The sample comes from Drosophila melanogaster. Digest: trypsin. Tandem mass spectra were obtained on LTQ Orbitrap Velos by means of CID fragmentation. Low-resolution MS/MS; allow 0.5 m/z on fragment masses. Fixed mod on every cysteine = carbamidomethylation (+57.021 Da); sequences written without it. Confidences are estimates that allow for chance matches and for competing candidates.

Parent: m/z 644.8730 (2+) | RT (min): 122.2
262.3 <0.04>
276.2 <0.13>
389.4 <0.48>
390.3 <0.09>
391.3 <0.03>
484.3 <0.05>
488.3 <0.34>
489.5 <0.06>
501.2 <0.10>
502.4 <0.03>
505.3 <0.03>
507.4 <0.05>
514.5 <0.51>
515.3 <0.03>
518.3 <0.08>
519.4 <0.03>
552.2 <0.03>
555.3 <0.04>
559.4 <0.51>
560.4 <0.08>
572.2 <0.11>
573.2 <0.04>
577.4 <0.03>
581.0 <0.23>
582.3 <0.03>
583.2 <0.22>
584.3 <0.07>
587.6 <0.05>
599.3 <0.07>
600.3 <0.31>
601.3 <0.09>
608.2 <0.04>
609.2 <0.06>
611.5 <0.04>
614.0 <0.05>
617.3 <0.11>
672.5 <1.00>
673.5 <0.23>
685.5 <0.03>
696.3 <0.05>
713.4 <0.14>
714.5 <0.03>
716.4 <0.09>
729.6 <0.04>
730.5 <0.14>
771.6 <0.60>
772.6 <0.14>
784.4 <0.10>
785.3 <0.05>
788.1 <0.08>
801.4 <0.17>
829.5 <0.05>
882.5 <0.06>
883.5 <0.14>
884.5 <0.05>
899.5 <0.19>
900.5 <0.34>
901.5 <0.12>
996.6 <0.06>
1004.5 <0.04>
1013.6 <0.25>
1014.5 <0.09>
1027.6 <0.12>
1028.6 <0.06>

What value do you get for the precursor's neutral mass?
Neutral mass = 2 × (m/z − 1.00728) = 1287.731 Da.

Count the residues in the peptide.
12 residues.

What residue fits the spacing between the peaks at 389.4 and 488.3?
The step is 98.9; valine (V) has residue mass 99.1 and matches it.

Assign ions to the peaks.
m/z 672.5: y6
m/z 771.6: y7
m/z 559.4: y5
m/z 389.4: y3
m/z 900.5: b9
m/z 488.3: y4
m/z 600.3: b6-NH3
m/z 1013.6: y9 or b10
m/z 581.0: y10(2+)
m/z 673.5: y6 13C
m/z 899.5: y8
m/z 801.4: b8
m/z 772.6: y7 13C
m/z 713.4: b7-NH3
m/z 883.5: b9-NH3
m/z 730.5: b7
m/z 276.2: y2 or b3
m/z 901.5: b9 13C
m/z 617.3: b6
m/z 501.2: b5-NH3
m/z 784.4: b8-NH3
m/z 601.3: b6-NH3 13C
m/z 560.4: y5 13C
m/z 518.3: b5
m/z 599.3: b6-H2O
m/z 489.5: y4 13C
m/z 785.3: b8-NH3 13C
m/z 884.5: b9-NH3 13C
m/z 714.5: b7-NH3 13C
m/z 519.4: b5 13C
m/z 502.4: b5-NH3 13C

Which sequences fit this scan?
GAFNQVLAVLTR - 99%

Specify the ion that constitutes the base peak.
Assignment for m/z 672.5: y6, i.e. the last 6 residues (LAVLTR), charge 1+.